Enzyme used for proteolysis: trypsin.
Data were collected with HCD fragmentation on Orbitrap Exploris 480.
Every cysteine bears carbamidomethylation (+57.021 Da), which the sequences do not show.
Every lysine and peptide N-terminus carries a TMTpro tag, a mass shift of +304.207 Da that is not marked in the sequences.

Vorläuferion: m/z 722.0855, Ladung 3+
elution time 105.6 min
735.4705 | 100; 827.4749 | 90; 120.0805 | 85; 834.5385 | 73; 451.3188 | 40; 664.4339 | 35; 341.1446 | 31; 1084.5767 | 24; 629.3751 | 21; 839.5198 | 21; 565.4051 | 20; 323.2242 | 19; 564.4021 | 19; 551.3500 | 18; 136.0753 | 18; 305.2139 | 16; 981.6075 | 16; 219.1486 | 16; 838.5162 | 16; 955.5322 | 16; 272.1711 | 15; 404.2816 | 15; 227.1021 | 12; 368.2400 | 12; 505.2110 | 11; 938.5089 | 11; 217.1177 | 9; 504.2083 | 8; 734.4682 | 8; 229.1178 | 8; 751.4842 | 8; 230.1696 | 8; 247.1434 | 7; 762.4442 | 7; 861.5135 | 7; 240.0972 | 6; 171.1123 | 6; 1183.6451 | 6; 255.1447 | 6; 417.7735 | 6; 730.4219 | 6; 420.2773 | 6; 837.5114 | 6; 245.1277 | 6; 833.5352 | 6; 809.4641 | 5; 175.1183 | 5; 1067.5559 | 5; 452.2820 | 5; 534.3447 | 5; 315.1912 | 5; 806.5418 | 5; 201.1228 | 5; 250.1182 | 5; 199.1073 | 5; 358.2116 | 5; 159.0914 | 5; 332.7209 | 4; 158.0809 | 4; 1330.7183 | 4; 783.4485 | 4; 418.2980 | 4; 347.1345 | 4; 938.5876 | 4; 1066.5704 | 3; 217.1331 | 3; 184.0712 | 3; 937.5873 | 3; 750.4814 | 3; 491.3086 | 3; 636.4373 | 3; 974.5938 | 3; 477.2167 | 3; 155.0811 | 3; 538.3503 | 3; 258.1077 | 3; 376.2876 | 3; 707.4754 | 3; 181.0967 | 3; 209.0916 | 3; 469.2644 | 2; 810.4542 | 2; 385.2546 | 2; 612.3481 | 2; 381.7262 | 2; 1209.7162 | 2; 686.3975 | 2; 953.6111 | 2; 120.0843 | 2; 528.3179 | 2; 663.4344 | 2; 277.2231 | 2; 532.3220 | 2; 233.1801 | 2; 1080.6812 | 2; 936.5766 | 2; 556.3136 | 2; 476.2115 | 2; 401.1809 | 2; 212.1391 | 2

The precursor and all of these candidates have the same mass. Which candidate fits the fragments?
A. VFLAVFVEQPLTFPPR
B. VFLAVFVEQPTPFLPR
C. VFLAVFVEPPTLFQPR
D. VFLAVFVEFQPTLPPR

B: VFLAVFVEQPTPFLPR. Matching the b and y ions to the spectrum gives 16 for A, 20 for B, 14 for C and 14 for D.

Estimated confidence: high
Fragment assignments: b4 = 735.4705, y7 = 827.4749, imm F = 120.0805, b5 = 834.5385, b3 = 664.4339, y9 = 1084.5767, y5 = 629.3751, b2 = 551.3500, cleaved tag = 305.2139, b6 = 981.6075, int. VF-CO = 219.1486, y8 = 955.5322, y2 = 272.1711, b1 = 404.2816, y8-NH3 = 938.5089, int. VE = 229.1178, int. VF = 247.1434, int. EQ-H2O = 240.0972, int. AV = 171.1123, y10 = 1183.6451, y2-NH3 = 255.1447, y6 = 730.4219, int. PF = 245.1277, y7-H2O = 809.4641, y1 = 175.1183, y9-NH3 = 1067.5559, y5++ = 315.1912, a5 = 806.5418, int. VE-CO = 201.1228, int. PT = 199.1073, int. PFL = 358.2116, y11 = 1330.7183, y9-H2O = 1066.5704, int. PF-CO = 217.1331, a3 = 636.4373, int. EQ = 258.1077, a1 = 376.2876, a4 = 707.4754, int. PT-H2O = 181.0967, y8-H2O++ = 469.2644, y7-NH3 = 810.4542, y3 = 385.2546, y5-NH3 = 612.3481, b8 = 1209.7162, a6 = 953.6111, y4 = 532.3220, b7 = 1080.6812, int. PTPFL = 556.3136